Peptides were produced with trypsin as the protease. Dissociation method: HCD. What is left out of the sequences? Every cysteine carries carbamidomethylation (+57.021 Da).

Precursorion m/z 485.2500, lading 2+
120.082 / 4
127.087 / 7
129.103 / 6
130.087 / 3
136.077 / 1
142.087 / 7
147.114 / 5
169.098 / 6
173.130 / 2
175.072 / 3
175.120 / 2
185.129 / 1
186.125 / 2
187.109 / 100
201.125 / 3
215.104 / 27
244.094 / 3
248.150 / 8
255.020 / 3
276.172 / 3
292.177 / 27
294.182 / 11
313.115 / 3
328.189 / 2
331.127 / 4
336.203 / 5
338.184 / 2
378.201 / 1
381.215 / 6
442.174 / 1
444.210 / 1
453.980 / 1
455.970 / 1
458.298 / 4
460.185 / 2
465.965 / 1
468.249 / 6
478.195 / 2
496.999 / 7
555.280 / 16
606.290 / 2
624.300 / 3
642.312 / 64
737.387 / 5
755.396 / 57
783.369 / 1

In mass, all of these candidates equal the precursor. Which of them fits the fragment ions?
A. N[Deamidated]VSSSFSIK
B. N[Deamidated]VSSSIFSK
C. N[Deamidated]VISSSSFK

Candidate C, N[Deamidated]VISSSSFK. Per candidate, the matched b and y ions number 4 for A, 5 for B and 10 for C.

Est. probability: 0.99
Interpreted peaks:
- 120.08: F immonium
- 129.10: y1-H2O
- 130.09: y1-NH3
- 147.11: y1
- 173.13: IS-CO internal
- 175.07: SS internal
- 187.11: a2
- 201.13: IS internal
- 215.10: b2
- 276.17: y2-H2O
- 294.18: y2
- 328.19: b3
- 378.20: y7^2
- 381.22: y3
- 468.25: y4
- 555.28: y5
- 624.30: y6-H2O
- 642.31: y6
- 737.39: y7-H2O
- 755.40: y7